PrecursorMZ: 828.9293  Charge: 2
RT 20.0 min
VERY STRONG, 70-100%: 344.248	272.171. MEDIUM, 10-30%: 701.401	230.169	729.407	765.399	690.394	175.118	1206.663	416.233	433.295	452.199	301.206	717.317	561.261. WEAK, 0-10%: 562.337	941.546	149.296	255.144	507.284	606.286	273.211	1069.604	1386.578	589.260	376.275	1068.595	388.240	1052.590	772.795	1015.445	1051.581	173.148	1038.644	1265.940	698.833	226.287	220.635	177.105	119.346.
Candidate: (tmt)-AC(triox)HQLHQEGK(tmt) (0.90)
Modified residues: a TMT 6/10/11-plex tag on the N-terminus, trioxidation on C2 and a TMT 6/10/11-plex tag on K10; Molecular formula: C63[13C]8H115N19[15N]2O22S; Calculated monoisotopic mass: 1655.8455 Da; Explained intensity: 27%; Measured neutral mass: 1655.844 Da
Marked peaks:
m/z 230.169: whole tag
m/z 273.211: a1+
m/z 301.206: b1+
m/z 376.275: y1+
m/z 433.295: y2+
m/z 452.199: b2+
m/z 561.261: a3+
m/z 562.337: y3+
m/z 589.260: b3+
m/z 690.394: y4+
m/z 717.317: b4+
m/z 1068.595: y7+
m/z 1069.604: y7+ isotope

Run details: The study's record names Homo sapiens and Mus musculus. Protein digestion was performed with trypsin. MS/MS fragmentation: HCD.